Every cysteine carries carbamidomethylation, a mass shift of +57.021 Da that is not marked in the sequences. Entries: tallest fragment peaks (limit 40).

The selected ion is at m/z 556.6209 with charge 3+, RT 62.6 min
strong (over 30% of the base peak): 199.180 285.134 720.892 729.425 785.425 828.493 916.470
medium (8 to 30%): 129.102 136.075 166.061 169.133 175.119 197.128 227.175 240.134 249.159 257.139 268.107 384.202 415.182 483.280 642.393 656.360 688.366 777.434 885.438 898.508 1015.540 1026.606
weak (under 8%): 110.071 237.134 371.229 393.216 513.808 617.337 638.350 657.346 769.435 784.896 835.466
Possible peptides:
  VPTAHIMTEDGDLIR | 90%
Elemental formula: C71H118N20O24S
Theoretical neutral mass: 1666.8349 Da
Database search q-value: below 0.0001
Source protein: DNA-directed RNA polymerase subunit beta' (rpoC, A0A412Y7M5)
Order not shown by the fragments: T3-E9, D10-I14
Annotation: y1 = 175.119, y6 = 688.366, y14 2+ = 784.896, b2 = 197.128, a2 = 169.133, Imm-H = 110.071
Looks chimeric with: IIGDIEKLPANVQTR (3+), giving b2 = 227.175, y5 = 617.337, y7 = 785.425, y8 = 898.508, y9 = 1026.606

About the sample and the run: The digesting enzyme was trypsin. MS instrument: Orbitrap Exploris 480 | fragmentation: HCD.